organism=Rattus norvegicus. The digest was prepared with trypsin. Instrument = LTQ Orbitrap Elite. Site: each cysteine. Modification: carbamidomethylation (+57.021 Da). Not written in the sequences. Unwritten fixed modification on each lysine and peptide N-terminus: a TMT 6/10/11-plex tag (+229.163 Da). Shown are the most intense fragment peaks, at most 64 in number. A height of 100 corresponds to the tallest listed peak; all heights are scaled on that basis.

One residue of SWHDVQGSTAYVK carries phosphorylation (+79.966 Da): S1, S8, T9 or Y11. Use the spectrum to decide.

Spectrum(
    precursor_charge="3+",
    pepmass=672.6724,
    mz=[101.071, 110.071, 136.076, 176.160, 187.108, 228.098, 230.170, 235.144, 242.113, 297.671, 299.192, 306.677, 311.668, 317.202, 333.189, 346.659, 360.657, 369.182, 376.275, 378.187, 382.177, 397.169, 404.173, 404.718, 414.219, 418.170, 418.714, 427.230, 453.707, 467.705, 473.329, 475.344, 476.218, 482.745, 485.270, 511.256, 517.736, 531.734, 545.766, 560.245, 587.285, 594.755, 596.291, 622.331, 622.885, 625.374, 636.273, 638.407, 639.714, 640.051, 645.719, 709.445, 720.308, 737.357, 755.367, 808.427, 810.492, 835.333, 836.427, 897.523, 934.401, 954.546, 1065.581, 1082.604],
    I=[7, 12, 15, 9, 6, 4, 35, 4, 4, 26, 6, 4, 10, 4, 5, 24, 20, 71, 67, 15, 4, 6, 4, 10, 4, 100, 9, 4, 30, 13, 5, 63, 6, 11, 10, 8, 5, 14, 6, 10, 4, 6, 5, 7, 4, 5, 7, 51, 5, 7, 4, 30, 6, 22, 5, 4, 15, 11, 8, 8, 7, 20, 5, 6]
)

The site is S1: S(+79.97)WHDVQGSTAYVK. The modification must be on S1, not on S8, to fit b3++ at 360.657, b4++ at 418.170 and y7 at 954.546. The ions b3++ at 360.657, b4++ at 418.170 and y7 at 954.546 fit S1 and not T9. Ion evidence (b4++ at 418.170, y3 at 638.407 and y4 at 709.445) fits S1, not Y11.

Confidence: 0.99
Peak identities: y1 (376.275) | y2 (475.344) | y3 (638.407) | y4 (709.445) | y5 (810.492) | y6 (897.523) | y7 (954.546) | y8 (1082.604) | b1 (397.169) | b3 (720.308) | b3++ (360.657) | b4 (835.333) | b4++ (418.170) | b5 (934.401) | b5++ (467.705) | b6++ (531.734) | b7++ (560.245) | y8-NH3 (1065.581) | b2-H3PO4 (485.270) | b3-H3PO4 (622.331) | b3-H3PO4++ (311.668) | b4-H3PO4 (737.357) | b4-H3PO4++ (369.182) | b5-H3PO4 (836.427) | b5-H3PO4++ (418.714) | b6-H3PO4++ (482.745) | b7-H3PO4++ (511.256) | b8-H2O++ (594.755) | immonium Q (101.071) | immonium H (110.071) | immonium Y (136.076) | intact tag (230.170)